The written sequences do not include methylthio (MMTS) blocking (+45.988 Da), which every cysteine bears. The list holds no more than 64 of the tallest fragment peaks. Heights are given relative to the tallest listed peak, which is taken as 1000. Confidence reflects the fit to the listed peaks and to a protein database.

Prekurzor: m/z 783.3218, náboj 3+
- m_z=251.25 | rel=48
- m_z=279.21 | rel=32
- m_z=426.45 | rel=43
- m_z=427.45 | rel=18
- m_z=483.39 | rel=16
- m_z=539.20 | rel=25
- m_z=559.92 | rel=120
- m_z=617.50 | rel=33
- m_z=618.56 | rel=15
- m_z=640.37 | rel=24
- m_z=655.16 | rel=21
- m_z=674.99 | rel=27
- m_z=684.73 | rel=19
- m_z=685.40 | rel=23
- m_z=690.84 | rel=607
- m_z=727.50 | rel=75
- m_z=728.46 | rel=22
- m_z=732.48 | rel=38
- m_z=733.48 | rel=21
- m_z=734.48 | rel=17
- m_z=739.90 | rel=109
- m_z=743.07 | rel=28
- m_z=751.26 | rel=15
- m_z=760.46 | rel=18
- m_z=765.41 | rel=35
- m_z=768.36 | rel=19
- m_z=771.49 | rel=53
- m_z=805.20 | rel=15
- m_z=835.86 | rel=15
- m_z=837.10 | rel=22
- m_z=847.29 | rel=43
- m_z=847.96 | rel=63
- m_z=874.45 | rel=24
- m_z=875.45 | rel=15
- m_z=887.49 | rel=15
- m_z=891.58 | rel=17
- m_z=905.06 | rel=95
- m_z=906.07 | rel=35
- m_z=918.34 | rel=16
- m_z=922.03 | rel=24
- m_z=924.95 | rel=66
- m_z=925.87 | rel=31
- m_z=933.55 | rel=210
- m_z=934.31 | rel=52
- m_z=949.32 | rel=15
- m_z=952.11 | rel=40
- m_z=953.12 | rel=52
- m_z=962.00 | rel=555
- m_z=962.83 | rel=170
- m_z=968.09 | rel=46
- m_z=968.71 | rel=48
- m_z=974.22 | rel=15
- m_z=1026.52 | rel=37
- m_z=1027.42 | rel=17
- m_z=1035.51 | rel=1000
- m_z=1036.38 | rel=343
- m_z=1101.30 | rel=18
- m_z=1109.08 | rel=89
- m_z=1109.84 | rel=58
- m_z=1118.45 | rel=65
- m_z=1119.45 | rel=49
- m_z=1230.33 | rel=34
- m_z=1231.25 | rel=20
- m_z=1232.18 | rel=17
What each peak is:
mz,ion
539.20,y5
640.37,y6 +T
727.50,y7 +S
874.45,y8 +F
559.92,y10++ +PF
617.50,y11++ +D
674.99,y12++ +D
732.48,y13++ +D
905.06,y16++ +DDD
933.55,y17++ +G
962.00,y18++ +G
1035.51,y19++ +F
690.84,y19+++
1109.08,y20++ +F
739.90,y20+++
279.21,b2 +MF
426.45,b3 +F
1230.33,b11
251.25,a2
728.46,y7 isotope
875.45,y8 isotope
1231.25,b11 isotope
Ranking:
1. MFFGGDDDDDDPFFSTGGLHR: 0.99
Modifications: none
Elemental formula: C103H138N26O36S
Monoisotopic mass: 2346.9488 Da
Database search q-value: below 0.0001
Protein: J domain-containing protein (BEMITA_LOCUS10413, A0A9P0AD20)
Species: Bemisia tabaci
Neutral mass: 2346.944 Da
Residues the ladder does not order: P12-F13, G17-R21

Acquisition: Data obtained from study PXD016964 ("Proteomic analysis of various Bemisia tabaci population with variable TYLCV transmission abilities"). Taxonomy: Bemisia tabaci. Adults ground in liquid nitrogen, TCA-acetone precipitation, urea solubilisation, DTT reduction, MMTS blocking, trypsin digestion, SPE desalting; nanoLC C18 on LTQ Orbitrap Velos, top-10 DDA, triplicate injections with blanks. Sample details: material: whole adult insects; medium: cotton seedlings. The proteins had been digested by trypsin. Recorded on LTQ Orbitrap Velos. Fragment tolerance: 0.5 m/z.